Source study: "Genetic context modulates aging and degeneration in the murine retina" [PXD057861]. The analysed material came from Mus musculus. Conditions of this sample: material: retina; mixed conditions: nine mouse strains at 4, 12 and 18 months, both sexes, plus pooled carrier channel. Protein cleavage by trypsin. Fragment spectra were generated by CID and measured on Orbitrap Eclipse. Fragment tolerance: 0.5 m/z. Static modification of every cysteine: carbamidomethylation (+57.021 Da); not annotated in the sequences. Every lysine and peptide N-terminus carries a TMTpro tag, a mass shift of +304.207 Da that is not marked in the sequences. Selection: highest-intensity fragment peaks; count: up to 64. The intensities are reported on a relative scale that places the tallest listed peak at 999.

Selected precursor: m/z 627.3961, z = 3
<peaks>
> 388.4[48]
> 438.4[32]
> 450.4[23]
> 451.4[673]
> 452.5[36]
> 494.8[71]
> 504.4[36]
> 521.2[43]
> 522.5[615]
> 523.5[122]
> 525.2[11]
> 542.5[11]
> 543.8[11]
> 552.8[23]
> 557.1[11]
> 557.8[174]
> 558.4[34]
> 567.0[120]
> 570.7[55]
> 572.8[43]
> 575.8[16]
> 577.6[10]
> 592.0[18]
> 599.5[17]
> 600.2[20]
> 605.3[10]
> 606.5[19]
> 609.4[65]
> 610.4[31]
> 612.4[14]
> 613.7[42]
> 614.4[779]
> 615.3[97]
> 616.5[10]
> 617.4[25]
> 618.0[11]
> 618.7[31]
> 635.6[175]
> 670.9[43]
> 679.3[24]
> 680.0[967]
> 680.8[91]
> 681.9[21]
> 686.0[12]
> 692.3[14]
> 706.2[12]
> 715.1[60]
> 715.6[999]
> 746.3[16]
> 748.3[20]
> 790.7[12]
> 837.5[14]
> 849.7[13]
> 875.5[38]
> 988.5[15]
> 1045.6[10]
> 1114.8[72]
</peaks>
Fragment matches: 451.4 = y1, 452.5 = y1 isotope, 504.4 = y2-H2O, 522.5 = y2, 557.8 = b8-H2O^2, 567.0 = b8^2, 614.4 = b9-H2O^2, 617.4 = y3-H2O, 635.6 = y3, 680.0 = b10^2, 715.6 = b11^2, 875.5 = b5, 1114.8 = b8-H2O
Peptide: QSILELGSLLAK
Conf.: very strong
Elemental formula: C73[13C]14H152N16[15N]4O24 | Calculated monoisotopic mass: 1879.1639 Da | Explained intensity: 78% | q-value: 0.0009 | From protein: 26S proteasome non-ATPase regulatory subunit 11 (Psmd11, Q8BG32) | Neutral mass: 1879.166 Da